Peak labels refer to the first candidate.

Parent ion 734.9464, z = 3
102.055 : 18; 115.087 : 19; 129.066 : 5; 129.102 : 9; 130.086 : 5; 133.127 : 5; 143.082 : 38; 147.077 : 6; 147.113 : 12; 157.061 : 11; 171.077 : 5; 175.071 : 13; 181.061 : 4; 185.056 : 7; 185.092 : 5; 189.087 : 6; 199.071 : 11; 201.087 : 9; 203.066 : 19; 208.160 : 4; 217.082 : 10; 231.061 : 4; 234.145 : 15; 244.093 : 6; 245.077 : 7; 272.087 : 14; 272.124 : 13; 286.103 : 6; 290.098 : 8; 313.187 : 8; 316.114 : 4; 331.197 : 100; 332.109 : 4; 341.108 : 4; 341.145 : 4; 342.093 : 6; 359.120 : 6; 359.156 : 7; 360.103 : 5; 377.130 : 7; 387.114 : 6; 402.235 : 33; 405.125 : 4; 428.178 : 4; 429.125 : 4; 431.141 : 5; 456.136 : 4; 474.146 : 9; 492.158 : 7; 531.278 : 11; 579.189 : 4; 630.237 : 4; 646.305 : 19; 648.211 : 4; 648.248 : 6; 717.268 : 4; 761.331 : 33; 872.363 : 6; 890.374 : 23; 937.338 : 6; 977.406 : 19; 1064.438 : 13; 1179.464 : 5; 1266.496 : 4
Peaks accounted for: 102.055 E immonium; 115.087 a2; 129.102 y1-H2O; 130.086 y1-NH3; 143.082 b2; 147.077 int SS-CO; 147.113 y1; 157.061 int SS-H2O; 175.071 int SS; 185.056 int SD-H2O; 185.092 int PS; 189.087 int ES-CO; 199.071 int ES-H2O; 201.087 int AE; 203.066 int SD; 217.082 int ES; 231.061 int DD; 234.145 y2; 245.077 int ED; 272.087 int SSD-H2O; 272.124 b3; 290.098 int SSD; 313.187 y3-H2O; 316.114 int DEA; 331.197 y3; 332.109 int SED; 341.145 b4-H2O; 342.093 int EDD-H2O; 359.156 b4; 360.103 int EDD; 377.130 int SSSD; 402.235 y4; 405.125 int DSSD; 428.178 b5-H2O; 431.141 int DDEA; 531.278 y5; 630.237 b7-H2O; 646.305 y6; 648.248 b7; 717.268 b8-H2O; 761.331 y7; 872.363 y8-H2O; 890.374 y8; 937.338 b10; 977.406 y9; 1064.438 y10; 1179.464 y11; 1266.496 y12
Ranked matches: {"AAESSSDSSDSDSSEDDEAPSK": "very strong"}
Precursor error: -1.4 ppm | Intensity explained: 88% | Organism: Homo sapiens | Stretches of unproven order: S5-D7, S8-D10

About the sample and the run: Sample: Homo sapiens. Sample conditions: material: T lymphocyte nuclei; extract: TiO2 phosphopeptide enrichment; silac mix: resting vs IL-2 stimulated 5 min. enzyme=trypsin. Fragment ions were generated by HCD.